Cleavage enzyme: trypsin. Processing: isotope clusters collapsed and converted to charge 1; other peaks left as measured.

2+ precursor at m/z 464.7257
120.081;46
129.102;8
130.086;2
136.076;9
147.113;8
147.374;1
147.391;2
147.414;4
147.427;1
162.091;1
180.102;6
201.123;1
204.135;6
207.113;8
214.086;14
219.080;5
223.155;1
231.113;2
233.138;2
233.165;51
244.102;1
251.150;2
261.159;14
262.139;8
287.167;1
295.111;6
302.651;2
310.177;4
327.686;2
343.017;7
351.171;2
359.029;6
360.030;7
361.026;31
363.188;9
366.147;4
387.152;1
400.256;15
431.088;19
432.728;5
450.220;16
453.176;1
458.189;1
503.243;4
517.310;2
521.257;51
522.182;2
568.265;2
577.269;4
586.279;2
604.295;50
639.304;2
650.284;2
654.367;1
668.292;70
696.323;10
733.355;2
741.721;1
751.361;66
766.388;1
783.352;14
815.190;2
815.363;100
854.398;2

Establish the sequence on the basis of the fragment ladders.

With m/z 464.7257 and charge 2+, the precursor has a neutral mass of 927.437 Da.

y series, read from the C-terminus, beginning at water plus a proton (19.018):
y1 147.113: +128.095 = K
y2 262.139: +115.026 = D
y3 363.188: +101.049 = T
y4 450.220: +87.032 = S
y5 521.257: +71.037 = A
y6 668.292: +147.035 = M(+15.99)
y7 815.363: +147.071 = F
The last y ion falls 113.08 short of MH+, which corresponds to L/I

Answer: the peptide is IFM(ox)ASTDK, with calculated mass 927.437 Da. These steps cannot tell L from I.

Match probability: 99%
Peak identities:
120.081  imm F
129.102  y(1)-H2O
130.086  y(1)-NH3
147.113  y(1)
219.080  int. M(ox)A
233.165  a(2)
261.159  b(2)
262.139  y(2)
295.111  int. FM(ox)
363.188  y(3)
366.147  int. FM(ox)A
432.728  p-CH4SO^2
450.220  y(4)
503.243  y(5)-H2O
521.257  y(5)
604.295  y(6)-CH4SO
650.284  y(6)-H2O
668.292  y(6)
751.361  y(7)-CH4SO
815.363  y(7)